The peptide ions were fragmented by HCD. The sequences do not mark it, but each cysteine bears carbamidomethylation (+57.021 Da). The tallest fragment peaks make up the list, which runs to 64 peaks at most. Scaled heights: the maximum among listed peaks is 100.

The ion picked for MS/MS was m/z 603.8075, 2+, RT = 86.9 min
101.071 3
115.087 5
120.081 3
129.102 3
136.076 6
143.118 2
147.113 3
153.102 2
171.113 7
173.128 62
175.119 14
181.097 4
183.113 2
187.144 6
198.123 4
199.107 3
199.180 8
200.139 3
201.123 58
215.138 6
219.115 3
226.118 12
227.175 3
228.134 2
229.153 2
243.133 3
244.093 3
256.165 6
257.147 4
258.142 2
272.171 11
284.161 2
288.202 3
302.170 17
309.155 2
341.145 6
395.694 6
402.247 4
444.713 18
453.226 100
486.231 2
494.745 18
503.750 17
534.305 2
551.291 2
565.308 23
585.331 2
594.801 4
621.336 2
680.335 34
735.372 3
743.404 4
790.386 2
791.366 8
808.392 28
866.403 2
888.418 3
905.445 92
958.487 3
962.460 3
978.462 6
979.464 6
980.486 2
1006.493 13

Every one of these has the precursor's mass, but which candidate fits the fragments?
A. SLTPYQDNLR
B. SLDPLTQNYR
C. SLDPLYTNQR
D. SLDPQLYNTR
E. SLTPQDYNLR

Candidate E. b and y ions matched to peaks: 10 for A, 4 for B, 5 for C, 4 for D and 12 for E.

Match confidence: near certain, 99%
Fragment matches: 175.119 y1 | 288.202 y2 | 402.247 y3 | 565.308 y4 | 680.335 y5 | 808.392 y6 | 905.445 y7 | 453.226 y7 2+ | 1006.493 y8 | 503.750 y8 2+ | 201.123 b2 | 302.170 b3 | 790.386 y6-H2O | 791.366 y6-NH3 | 395.694 y6-H2O 2+ | 888.418 y7-NH3 | 444.713 y7-NH3 2+ | 494.745 y8-H2O 2+ | 551.291 y9-H2O 2+ | 183.113 b2-H2O | 284.161 b3-H2O | 173.128 a2 | 594.801 precursor-H2O 2+ | 171.113 TP-CO internal | 181.097 TP-H2O internal | 187.144 LT-CO internal | 198.123 PQ-CO internal | 199.107 TP internal | 200.139 NL-CO internal | 215.138 LT internal | 226.118 PQ internal | 228.134 NL internal | 244.093 QD internal | 341.145 PQD internal | 101.071 imm. Q | 136.076 imm. Y